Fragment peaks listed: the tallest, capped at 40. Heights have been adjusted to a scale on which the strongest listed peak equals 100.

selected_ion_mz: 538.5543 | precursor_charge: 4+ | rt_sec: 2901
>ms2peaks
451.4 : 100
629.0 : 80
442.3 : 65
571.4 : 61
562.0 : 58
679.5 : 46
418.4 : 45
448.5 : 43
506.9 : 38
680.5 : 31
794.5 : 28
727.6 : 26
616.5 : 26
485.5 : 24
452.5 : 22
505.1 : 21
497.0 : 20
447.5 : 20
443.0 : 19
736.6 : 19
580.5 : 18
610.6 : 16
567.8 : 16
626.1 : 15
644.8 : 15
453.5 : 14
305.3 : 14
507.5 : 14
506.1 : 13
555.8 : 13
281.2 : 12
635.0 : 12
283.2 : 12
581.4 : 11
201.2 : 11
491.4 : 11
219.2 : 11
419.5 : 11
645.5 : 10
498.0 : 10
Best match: (+304.21)-LDFNTDEEK(+304.21)K(+304.21)
Match probability: 0.99
Elemental formula: C74[13C]21H155N22[15N]3O30
Calculated monoisotopic mass: 2150.1987 Da
Mass error: -4.9 ppm
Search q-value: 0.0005
Order taken from the database: D2-F3
Marked peaks:
m/z 418.4: b1
m/z 419.5: b1+i
m/z 442.3: y2^2
m/z 448.5: b5^2
m/z 451.4: y1
m/z 452.5: y1+i
m/z 497.0: b6-18^2
m/z 506.9: y3^2
m/z 571.4: y4^2
m/z 626.1: b8-18^2
m/z 629.0: y5^2
m/z 635.0: b8^2
m/z 679.5: y6^2
m/z 736.6: y7^2
m/z 794.5: b4

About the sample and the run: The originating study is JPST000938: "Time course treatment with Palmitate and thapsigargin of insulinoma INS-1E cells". Source species: Rattus rattus. Rat INS-1E insulinoma cells were treated with palmitate or thapsigargin over a time course (0, 4, 16, 24 h) in biological duplicate, each set labelled with iTRAQ 8-plex. The study maps the beta-cell proteome response to lipotoxicity and ER stress. Proteins were subjected to digestion with trypsin. Acquired on LTQ Orbitrap Velos with CID. The fragment scans are low resolution (about ±0.5 m/z).